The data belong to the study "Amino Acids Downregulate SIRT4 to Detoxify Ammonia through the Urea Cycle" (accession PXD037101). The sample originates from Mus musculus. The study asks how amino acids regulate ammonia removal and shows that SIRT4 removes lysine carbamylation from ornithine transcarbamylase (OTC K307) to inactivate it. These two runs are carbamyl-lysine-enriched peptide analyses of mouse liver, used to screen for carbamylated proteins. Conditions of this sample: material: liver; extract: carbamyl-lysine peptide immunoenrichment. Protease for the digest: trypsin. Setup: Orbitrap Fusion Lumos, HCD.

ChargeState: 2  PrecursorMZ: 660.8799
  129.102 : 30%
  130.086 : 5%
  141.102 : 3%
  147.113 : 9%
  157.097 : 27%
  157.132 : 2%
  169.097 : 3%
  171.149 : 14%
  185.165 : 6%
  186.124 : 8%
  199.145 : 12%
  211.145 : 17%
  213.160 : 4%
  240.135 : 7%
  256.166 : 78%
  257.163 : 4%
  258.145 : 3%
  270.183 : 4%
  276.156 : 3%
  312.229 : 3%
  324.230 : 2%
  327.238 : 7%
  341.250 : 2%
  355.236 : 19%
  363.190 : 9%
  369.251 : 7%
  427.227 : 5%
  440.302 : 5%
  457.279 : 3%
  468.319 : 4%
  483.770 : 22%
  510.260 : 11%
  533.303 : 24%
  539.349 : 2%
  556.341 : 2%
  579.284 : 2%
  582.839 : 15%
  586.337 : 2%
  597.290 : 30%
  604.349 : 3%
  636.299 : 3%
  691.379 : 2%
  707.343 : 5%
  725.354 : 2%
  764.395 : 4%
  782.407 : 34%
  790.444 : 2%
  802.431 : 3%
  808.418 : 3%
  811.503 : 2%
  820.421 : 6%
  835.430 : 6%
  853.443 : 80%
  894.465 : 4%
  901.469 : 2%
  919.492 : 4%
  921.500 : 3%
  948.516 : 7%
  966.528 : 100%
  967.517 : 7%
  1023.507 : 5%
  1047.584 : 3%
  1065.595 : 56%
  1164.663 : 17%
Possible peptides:
  GVVVLAK[+57.0215]SFSEK [0.90]
Elemental formula: C60H101N15O18
Theoretical neutral mass: 1319.7449 Da
Mass error: +0.3 ppm
Intensity explained: 85%
Bonds covered: 10 of 11
From protein: Estradiol 17 beta-dehydrogenase 5 (Akr1c6, P70694)
Species: Mus musculus
Order taken from the database: G1-V2
Peak labels: 129.102 a2, 130.086 y1-17, 147.113 y1, 157.097 b2, 171.149 int(VV-28), 185.165 int(VL-28), 199.145 int(VV), 213.160 int(VL), 256.166 b3, 257.163 int(AK[+57.0215]), 258.145 y2-18, 276.156 y2, 312.229 int(VVL), 327.238 a4, 355.236 b4, 363.190 y3, 427.227 y7^2, 457.279 int(LAK[+57.0215]S), 468.319 b5, 483.770 y8^2, 510.260 y4, 533.303 y9^2, 539.349 b6, 579.284 y5-18, 582.839 y10^2, 597.290 y5, 764.395 y6-18, 782.407 y6, 811.503 b8, 835.430 y7-18, 853.443 y7, 948.516 y8-18, 966.528 y8, 1047.584 y9-18, 1065.595 y9, 1164.663 y10